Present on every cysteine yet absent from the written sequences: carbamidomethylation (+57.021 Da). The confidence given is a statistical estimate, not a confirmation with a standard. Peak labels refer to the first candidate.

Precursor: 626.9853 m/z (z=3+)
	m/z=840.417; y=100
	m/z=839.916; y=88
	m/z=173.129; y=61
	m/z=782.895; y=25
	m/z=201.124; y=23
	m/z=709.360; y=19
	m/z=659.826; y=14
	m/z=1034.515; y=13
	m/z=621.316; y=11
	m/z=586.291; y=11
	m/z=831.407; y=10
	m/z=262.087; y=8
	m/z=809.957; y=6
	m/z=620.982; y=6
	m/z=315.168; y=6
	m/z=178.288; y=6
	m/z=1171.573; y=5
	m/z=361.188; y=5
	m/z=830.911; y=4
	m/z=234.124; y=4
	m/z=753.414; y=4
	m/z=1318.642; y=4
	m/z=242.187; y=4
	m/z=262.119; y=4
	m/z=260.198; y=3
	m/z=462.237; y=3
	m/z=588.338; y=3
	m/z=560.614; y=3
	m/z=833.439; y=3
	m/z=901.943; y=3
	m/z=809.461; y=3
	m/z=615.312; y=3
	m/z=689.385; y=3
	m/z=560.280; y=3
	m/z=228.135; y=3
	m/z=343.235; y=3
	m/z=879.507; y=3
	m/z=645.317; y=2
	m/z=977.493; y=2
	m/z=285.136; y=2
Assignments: {"a2": 173.129, "b2": 201.124, "int(LN)": 228.135, "int(NF-CO)": 234.124, "y2-H2O": 242.187, "y2": 260.198, "int(NF)": 262.119, "int(FH)": 285.136, "b3": 315.168, "int(NFV)": 361.188, "b4": 462.237, "y16³⁺": 560.280, "y16³⁺ M+1": 560.614, "y12²⁺": 586.291, "y5": 588.338, "prec-H2O³⁺": 620.982, "prec-NH3³⁺": 621.316, "y13²⁺": 659.826, "y6": 689.385, "y14²⁺": 709.360, "y15²⁺": 782.895, "y16-H2O²⁺": 830.911, "y16-NH3²⁺": 831.407, "y8": 833.439, "y16²⁺": 839.916, "y16²⁺ M+1": 840.417, "y10": 977.493, "y11": 1034.515, "y12": 1171.573, "y13": 1318.642}
Best match: SLNFVFHGGSGSTAQEIK
Posterior probability: 0.99
Formula: C83H127N23O27 | Calculated mass: 1877.9272 Da | Residues whose order the peaks leave open: S1-L2, G9-S10, G11-S12, A14-E16, I17-K18

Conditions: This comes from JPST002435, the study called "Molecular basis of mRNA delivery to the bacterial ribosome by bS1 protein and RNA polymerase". The sample material stems from Escherichia coli. Experimental condition: fraction: peptide SEC fraction 10. enzyme=trypsin. The fragmentation method was HCD, and the measurements were made on Orbitrap Fusion Lumos.